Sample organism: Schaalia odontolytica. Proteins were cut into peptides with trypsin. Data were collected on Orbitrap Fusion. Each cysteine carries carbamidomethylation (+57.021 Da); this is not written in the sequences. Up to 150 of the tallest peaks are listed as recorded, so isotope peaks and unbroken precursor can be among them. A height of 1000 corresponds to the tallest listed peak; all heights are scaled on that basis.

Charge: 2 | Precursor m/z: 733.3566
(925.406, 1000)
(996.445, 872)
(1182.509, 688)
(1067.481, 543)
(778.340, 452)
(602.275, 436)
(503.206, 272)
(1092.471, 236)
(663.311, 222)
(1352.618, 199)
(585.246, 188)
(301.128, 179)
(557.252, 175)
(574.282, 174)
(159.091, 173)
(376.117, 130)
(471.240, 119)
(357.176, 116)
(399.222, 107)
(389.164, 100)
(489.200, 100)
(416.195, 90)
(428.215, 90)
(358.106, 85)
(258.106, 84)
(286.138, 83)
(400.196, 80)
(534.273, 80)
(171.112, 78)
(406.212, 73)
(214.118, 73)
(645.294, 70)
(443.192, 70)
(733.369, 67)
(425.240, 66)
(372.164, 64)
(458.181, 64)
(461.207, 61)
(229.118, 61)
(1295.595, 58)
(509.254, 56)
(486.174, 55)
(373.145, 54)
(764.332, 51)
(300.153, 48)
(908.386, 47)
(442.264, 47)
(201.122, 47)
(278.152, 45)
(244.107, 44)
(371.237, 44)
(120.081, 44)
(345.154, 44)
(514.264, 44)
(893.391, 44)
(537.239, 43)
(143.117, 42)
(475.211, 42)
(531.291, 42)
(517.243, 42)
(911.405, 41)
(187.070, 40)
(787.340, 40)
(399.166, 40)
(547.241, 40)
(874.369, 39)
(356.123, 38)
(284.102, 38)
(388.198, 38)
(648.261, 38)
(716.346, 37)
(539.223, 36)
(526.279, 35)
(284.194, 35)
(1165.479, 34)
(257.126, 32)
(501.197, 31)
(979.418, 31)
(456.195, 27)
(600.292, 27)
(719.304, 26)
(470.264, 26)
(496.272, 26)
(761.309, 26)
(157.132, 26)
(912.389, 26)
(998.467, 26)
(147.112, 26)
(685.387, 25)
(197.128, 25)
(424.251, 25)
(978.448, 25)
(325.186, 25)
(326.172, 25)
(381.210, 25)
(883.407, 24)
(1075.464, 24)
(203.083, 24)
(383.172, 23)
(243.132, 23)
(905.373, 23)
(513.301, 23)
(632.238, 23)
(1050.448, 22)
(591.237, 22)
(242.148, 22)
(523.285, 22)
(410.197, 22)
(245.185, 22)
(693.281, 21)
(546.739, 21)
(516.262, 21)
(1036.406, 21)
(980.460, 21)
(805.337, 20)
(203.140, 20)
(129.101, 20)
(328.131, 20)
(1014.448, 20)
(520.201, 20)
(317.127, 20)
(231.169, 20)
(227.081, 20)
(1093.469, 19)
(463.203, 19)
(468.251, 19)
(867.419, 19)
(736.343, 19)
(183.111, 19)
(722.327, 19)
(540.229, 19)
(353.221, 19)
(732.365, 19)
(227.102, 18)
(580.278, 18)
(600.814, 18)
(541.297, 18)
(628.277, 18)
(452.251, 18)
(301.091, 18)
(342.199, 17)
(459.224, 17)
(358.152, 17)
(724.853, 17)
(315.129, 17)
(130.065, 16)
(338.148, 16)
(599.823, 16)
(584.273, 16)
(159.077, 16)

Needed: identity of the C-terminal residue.
The residue is lysine (K).

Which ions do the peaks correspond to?
147.112 -> y1+, 278.152 -> y2+, 406.212 -> y3+, 534.273 -> y4+, 663.311 -> y5+, 778.340 -> y6+, 925.406 -> y7+, 463.203 -> y7++, 996.445 -> y8+, 1067.481 -> y9+, 1182.509 -> y10+, 1295.595 -> y11+, 1352.618 -> y12+, 171.112 -> b2+, 284.194 -> b3+, 399.222 -> b4+, 470.264 -> b5+, 541.297 -> b6+, 129.101 -> y1-H2O+, 388.198 -> y3-H2O+, 516.262 -> y4-H2O+, 517.243 -> y4-NH3+, 645.294 -> y5-H2O+, 761.309 -> y6-NH3+, 908.386 -> y7-NH3+, 979.418 -> y8-NH3+, 1050.448 -> y9-NH3+, 1165.479 -> y10-NH3+, 381.210 -> b4-H2O+, 452.251 -> b5-H2O+, 523.285 -> b6-H2O+, 143.117 -> a2+, 442.264 -> a5+, 513.301 -> a6+, 159.077 -> int DA-CO, 187.070 -> int DA, 201.122 -> int LD-CO, 229.118 -> int LD, 257.126 -> int QQ, 258.106 -> int EQ, 286.138 -> int GLD, 300.153 -> int LDA, 357.176 -> int GLDA, 501.197 -> int DEQQ, 520.201 -> int FDEQ, 120.081 -> Imm-F

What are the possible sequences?
LGLDAAFDEQQMK [0.99]